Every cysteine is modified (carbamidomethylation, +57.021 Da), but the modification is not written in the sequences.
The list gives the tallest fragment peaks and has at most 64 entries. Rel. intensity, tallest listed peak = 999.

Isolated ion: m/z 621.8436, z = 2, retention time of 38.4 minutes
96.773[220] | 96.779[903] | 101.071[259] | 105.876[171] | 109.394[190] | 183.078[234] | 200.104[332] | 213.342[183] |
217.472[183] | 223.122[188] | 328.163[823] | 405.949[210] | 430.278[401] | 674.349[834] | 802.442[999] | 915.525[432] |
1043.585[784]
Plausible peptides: {"AQQIKEDAIAR": 0.99}
Mods: none
Elemental formula: C52H91N17O18
Calculated monoisotopic mass: 1241.6728 Da
Source protein: FMN-dependent NADH:quinone oxidoreductase 2 (azoR2, O32224)
Protein positions: 193-203
Measured neutral mass: 1241.673 Da
Order not shown by the fragments: A1-Q2, E6-D7, A8-R11
Ion assignments:
  802.442 y7
  674.349 y6
  328.163 b3
  1043.585 y9
  915.525 y8
  430.278 y4
  200.104 b2
  101.071 Imm-Q
  183.078 b2-NH3

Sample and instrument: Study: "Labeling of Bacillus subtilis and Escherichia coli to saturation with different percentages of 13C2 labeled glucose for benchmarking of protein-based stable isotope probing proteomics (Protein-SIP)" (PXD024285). The study's record names Escherichia coli and Bacillus subtilis subsp. subtilis 6051-HGW. Sample details: strain: ATCC 6051; material: cells; medium: Bacillus minimal medium with glucose; treatment: glucose-2-13C labeling; dose: 0% 13C2 glucose (natural abundance). Proteins were subjected to digestion with trypsin. Instrument and fragmentation method: Q Exactive Plus, HCD.